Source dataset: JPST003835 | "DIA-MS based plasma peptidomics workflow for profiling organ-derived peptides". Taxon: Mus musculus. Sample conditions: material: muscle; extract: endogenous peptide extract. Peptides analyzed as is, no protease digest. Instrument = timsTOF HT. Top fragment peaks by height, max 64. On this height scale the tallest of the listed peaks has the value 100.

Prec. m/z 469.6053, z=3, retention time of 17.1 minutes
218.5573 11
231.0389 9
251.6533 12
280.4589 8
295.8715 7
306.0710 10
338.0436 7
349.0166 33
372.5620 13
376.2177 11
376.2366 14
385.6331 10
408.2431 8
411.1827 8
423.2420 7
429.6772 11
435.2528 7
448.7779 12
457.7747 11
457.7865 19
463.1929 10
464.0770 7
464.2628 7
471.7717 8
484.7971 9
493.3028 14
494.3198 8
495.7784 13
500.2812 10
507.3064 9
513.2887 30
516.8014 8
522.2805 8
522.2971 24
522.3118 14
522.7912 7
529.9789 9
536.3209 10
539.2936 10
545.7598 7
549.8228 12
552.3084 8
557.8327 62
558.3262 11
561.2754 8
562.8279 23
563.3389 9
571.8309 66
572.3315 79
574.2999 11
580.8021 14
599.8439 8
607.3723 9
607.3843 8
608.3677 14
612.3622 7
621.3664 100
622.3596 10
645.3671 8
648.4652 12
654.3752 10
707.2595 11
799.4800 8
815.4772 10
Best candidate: VESKKDRVTVVF
How sure: 0.99
Mods: none
Calculated mass: 1405.7929 Da
Share of listed intensity explained: 37%
Bond coverage: 5 of 11
Protein match: Actin-related protein 2/3 complex subunit 2 (Arpc2, Q9CVB6)
Protein positions: 154-165
Species: Mus musculus
Neutral mass: 1405.794 Da
Peaks accounted for: 471.7717: b8^2, 513.2887: b9-18^2, 522.2971: b9^2, 562.8279: b10-18^2, 571.8309: b10^2, 572.3315: b10^2+i, 612.3622: b11-18^2, 621.3664: b11^2, 645.3671: y11-18^2, 654.3752: y11^2